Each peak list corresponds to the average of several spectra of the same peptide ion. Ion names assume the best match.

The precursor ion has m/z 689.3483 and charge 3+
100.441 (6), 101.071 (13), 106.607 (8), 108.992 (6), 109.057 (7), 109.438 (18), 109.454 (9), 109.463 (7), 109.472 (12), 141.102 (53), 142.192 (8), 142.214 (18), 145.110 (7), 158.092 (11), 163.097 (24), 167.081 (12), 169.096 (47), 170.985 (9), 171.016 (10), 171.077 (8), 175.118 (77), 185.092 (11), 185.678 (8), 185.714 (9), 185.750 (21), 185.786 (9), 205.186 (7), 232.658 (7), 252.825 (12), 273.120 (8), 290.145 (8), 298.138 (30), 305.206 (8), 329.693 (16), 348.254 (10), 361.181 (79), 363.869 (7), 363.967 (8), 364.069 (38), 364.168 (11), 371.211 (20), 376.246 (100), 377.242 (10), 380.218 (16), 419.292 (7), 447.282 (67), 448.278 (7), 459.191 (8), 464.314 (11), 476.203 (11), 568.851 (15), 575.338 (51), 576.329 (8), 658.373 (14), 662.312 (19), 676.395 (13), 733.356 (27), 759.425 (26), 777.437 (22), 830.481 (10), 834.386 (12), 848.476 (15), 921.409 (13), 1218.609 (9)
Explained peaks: Imm-Q (101.071) | internal AP-CO (141.102) | y1-NH3 (158.092) | internal AP (169.096) | y1 (175.118) | y2-NH3 (273.120) | y2 (290.145) | internal PAE (298.138) | tag ion (305.206) | a1 (348.254) | y3 (361.181) | b1 (376.246) | a2 (419.292) | b2 (447.282) | b2 iso1 (448.278) | y4-NH3 (459.191) | y4 (476.203) | b3 (575.338) | b4-H2O (658.373) | y6 (662.312) | b4 (676.395) | y7 (733.356) | b5-H2O (759.425) | b5 (777.437) | b6-H2O (830.481) | y8 (834.386) | b6 (848.476) | y9 (921.409)
Proposed sequence: [iTRAQ8plex]-AAQTTAPAESTASVDADR 99%
PTMs: an iTRAQ 8-plex tag on the N-terminus
Formula: C77[13C]7H140N25[15N]O34
Calculated monoisotopic mass: 2065.0230 Da
From protein: Ferredoxin--nitrite reductase, chloroplastic (NIR1, Q39161)
Protein's organism: Arabidopsis thaliana
Stretches of unproven order: P7-E9, S13-V14

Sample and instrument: Sample from Arabidopsis thaliana. Fragmentation was carried out by HCD.